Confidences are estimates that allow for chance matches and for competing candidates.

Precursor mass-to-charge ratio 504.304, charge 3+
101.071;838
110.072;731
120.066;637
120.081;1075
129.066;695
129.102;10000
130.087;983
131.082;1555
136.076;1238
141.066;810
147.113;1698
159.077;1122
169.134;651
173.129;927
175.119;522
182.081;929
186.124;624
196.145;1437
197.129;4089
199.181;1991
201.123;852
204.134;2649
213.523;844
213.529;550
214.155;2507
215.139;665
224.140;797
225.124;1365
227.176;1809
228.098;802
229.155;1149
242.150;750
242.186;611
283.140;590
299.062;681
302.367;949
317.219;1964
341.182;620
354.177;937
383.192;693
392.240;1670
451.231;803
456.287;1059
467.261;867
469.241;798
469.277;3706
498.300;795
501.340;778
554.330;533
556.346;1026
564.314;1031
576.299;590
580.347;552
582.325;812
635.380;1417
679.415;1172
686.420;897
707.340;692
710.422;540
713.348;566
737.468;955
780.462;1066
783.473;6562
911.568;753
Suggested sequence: QLGTSIKPGQAILGK, very high, 99%
Mods: none | Matched intensity: 53% | Backbone bonds with an ion: 9 of 14 | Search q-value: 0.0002 | From protein: Alginate O-acetyltransferase (JBJ86_10535, A0AAN5T220) | Location: 89-103 | Species: Legionella pneumophila | Stretches of unproven order: Q1-L2, G3-T4, S5-I6, G9-Q10, A11-I12
Labelled peaks:
a1 101.071
y1-H2O 129.102
y1-NH3 130.087
y1 147.113
y2-H2O 186.124
y2 204.134
a2 214.155
b2-H2O 224.140
b2-NH3 225.124
b2 242.150
internal PGQ 283.140
y3 317.219
internal PGQA 354.177
b4-NH3 383.192
y8^2+ 392.240
y9^2+ 456.287
internal PGQAI 467.261
b5-H2O 469.241
precursor-H2O^3+ 498.300
y5 501.340
y11^2+ 556.346
internal PGQAIL 580.347
b6-H2O 582.325
y13^2+ 635.380
y7 686.420
b7-H2O 710.422
y8 783.473
y9 911.568

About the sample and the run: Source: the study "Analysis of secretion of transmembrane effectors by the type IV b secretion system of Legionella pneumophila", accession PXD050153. The biological material was derived from Legionella pneumophila. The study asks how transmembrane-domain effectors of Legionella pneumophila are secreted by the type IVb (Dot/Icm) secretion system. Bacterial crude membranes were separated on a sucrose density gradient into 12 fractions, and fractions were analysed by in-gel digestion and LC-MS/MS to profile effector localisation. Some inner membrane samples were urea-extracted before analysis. The proteins underwent trypsin digestion. Note that the data were acquired on Q Exactive with HCD fragmentation.